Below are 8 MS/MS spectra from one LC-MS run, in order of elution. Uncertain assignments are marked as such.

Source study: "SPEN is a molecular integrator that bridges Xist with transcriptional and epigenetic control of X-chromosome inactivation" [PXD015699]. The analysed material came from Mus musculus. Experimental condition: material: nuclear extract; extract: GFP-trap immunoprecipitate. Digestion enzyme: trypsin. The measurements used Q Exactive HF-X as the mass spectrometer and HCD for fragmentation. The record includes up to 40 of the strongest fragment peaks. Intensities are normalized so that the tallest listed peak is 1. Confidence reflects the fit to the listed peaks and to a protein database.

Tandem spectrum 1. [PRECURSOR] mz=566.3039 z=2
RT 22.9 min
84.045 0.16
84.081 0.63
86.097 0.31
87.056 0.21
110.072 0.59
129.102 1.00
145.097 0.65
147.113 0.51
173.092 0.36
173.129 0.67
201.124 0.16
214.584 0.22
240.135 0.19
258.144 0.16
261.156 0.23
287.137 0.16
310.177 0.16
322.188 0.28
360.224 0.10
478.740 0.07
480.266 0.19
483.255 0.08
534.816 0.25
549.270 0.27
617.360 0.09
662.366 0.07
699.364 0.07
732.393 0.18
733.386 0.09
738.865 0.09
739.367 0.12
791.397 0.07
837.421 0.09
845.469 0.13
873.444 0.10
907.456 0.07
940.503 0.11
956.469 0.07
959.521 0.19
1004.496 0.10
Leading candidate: TANLDKEVNK - almost certain
Intensity explained: 55%
Bond coverage: 7 of 9
Assignments: 84.045 is imm E-18; 84.081 is imm K-17; 86.097 is imm L/I; 87.056 is imm N; 129.102 is y1-18; 145.097 is a2; 147.113 is y1; 173.092 is b2; 261.156 is y2; 287.137 is b3; 360.224 is y3; 480.266 is y8(2+); 617.360 is y5; 732.393 is y6; 845.469 is y7; 959.521 is y8

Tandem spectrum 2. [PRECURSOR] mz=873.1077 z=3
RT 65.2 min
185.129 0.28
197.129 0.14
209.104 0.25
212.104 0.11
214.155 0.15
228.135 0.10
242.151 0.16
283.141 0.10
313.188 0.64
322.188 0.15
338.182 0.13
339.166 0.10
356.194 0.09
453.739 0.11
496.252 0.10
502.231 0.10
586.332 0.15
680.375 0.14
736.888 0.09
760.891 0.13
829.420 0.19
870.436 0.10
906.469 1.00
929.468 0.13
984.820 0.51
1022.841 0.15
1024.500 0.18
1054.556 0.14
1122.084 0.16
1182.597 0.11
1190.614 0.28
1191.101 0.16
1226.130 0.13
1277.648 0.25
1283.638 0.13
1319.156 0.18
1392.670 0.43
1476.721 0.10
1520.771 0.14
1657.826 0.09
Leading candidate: AHLALEEDLNSEIQALDDVHKEK - about even
Assignments: 209.104 is b2; 322.188 is b3; 870.436 is y7; 1054.556 is y9
Probably mixed in: AIQINPAFADAHSNLASIHKDSGNIPEAIASYR (4+, m/z 873.70): 185.129 is b2; 313.188 is b3; 338.182 is y2; 496.252 is y4; 680.375 is y6; 906.469 is y8; 1190.614 is y11; 1277.648 is y12; 1392.670 is y13; 1520.771 is y14; 1657.826 is y15

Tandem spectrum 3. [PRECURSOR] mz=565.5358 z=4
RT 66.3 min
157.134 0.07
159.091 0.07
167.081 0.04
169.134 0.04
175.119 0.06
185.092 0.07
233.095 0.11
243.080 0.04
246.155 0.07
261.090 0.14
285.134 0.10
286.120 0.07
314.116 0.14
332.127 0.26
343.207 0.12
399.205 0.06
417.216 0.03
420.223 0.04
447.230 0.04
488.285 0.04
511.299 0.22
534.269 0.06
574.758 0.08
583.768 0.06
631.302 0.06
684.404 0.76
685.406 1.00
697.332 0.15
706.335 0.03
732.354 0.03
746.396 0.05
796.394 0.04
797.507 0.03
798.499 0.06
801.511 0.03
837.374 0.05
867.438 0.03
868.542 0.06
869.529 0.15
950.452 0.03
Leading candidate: FHQTEGDHLTLLAVYNSWK - highly likely
Intensity explained: 16%
Bond coverage: 7 of 18
Assignments: 159.091 is imm W; 285.134 is b2; 420.223 is y3; 534.269 is y4; 574.758 is b10-18(2+); 583.768 is b10(2+); 631.302 is b11-18(2+); 697.332 is y5; 732.354 is b13(2+); 796.394 is y6; 867.438 is y7
Probably mixed in: RPMSAYMLWLNASR (3+, m/z 565.95): 175.119 is y1; 447.230 is y4; 706.335 is b6; 746.396 is y6; 837.374 is b7

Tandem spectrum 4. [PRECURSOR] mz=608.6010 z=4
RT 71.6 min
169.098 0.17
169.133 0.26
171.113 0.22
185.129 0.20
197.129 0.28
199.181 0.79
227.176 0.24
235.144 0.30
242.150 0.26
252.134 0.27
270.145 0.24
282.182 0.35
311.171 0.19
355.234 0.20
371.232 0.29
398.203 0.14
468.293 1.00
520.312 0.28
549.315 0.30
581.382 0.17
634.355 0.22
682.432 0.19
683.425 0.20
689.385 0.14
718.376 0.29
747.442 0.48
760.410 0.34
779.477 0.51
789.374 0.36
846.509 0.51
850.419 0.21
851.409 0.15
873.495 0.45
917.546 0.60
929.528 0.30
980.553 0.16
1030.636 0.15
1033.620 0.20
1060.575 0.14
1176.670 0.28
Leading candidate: LAIHNPNLPATLPVNSPTLPPVR - highly likely
Intensity explained: 40%
Bond coverage: 10 of 22
Assignments: 185.129 is b2; 252.134 is int PAT-18; 270.145 is int PAT; 282.182 is int LPA; 311.171 is int PVN; 398.203 is int PVNS; 468.293 is y4; 549.315 is b5; 581.382 is y5; 682.432 is y6; 760.410 is b7; 779.477 is y7; 873.495 is b8; 980.553 is y9; 1176.670 is y11
Probably mixed in: VSLAVLNPYIK (2+, m/z 608.87): 371.232 is b4; 520.312 is y4; 634.355 is y5; 747.442 is y6; 846.509 is y7; 917.546 is y8; 1030.636 is y9

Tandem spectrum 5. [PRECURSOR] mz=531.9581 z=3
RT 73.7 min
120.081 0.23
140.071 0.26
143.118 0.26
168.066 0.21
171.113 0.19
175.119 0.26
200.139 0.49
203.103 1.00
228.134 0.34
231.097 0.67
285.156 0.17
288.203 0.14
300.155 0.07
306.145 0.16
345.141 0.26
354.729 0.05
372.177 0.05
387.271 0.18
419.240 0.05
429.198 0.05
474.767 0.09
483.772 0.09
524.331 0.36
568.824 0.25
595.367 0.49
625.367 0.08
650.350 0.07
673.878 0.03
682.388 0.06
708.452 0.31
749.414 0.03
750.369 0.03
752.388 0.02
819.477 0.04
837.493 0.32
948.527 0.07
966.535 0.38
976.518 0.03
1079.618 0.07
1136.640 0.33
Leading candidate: TENLGLEELAHVLR - almost certain
Intensity explained: 87%
Bond coverage: 12 of 13
Assignments: 143.118 is int LG-28; 171.113 is int LG; 175.119 is y1; 200.139 is int NL-28; 203.103 is a2; 228.134 is int NL; 231.097 is b2; 285.156 is int NLG; 288.203 is y2; 300.155 is int GLE; 345.141 is b3; 354.729 is y6(2+); 372.177 is int LEE; 387.271 is y3; 429.198 is int GLEE; 474.767 is y8-18(2+); 483.772 is y8(2+); 524.331 is y4; 568.824 is y10(2+); 595.367 is y5; 625.367 is y11(2+); 673.878 is y12-17(2+); 682.388 is y12(2+); 708.452 is y6; 819.477 is y7-18; 837.493 is y7; 948.527 is y8-18; 966.535 is y8; 1079.618 is y9; 1136.640 is y10

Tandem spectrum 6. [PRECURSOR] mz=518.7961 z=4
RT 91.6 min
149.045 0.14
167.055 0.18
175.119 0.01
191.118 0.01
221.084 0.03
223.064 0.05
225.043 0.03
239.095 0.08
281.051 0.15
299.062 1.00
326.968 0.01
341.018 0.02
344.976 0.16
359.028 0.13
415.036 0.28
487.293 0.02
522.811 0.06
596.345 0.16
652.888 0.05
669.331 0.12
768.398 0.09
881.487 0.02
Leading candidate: TQRPADVIFATIRELVSR - highly likely
Intensity explained: 19%
Bond coverage: 6 of 17
Assignments: 175.119 is y1; 487.293 is y8(2+); 522.811 is y9(2+); 596.345 is y10(2+); 652.888 is y11(2+); 669.331 is b6; 768.398 is b7; 881.487 is b8

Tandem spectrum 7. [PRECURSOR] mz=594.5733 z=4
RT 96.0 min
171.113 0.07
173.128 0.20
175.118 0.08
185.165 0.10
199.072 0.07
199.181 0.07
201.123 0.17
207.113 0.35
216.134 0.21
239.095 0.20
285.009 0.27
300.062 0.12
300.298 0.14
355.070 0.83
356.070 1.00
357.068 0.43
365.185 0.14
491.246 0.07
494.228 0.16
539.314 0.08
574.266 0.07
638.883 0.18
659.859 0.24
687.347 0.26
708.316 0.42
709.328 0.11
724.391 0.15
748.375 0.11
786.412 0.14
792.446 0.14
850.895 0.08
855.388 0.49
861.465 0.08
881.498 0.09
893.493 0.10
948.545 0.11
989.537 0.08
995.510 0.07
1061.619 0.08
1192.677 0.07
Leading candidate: SKLPKPVQELVGMIFDVESMK - highly likely
Intensity explained: 20%
Bond coverage: 6 of 20
Assignments: 216.134 is b2; 365.185 is y3; 494.228 is y4; 638.883 is b12(2+); 708.316 is y6; 855.388 is y7

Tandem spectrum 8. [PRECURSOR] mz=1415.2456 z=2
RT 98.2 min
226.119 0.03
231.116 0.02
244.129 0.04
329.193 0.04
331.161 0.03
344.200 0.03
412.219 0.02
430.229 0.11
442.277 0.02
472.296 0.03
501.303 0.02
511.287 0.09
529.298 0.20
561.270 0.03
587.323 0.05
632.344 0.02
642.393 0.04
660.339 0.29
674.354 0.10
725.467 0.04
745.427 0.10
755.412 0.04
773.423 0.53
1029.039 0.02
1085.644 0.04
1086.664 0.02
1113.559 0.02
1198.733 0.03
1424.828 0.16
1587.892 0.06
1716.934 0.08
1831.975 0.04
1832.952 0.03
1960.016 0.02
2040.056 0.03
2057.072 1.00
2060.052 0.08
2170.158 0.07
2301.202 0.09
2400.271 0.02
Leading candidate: VSDKVMIPQDEYPEINFVGLLIGPR - almost certain
Intensity explained: 91%
Bond coverage: 14 of 24
Assignments: 226.119 is int PQ; 231.116 is int VM; 244.129 is int DK; 329.193 is y3; 331.161 is int SDK; 344.200 is int VMI; 412.219 is b4-18; 430.229 is b4; 442.277 is y4; 472.296 is int KVMI; 501.303 is a5; 511.287 is b5-18; 529.298 is b5; 632.344 is a6; 660.339 is b6; 725.467 is y7; 745.427 is a7; 755.412 is b7-18; 773.423 is b7; 1029.039 is y18(2+); 1085.644 is y10; 1113.559 is b10; 1198.733 is y11; 1424.828 is y13; 1587.892 is y14; 1716.934 is y15; 1831.975 is y16; 1960.016 is y17; 2040.056 is y18-17; 2057.072 is y18; 2170.158 is y19; 2301.202 is y20; 2400.271 is y21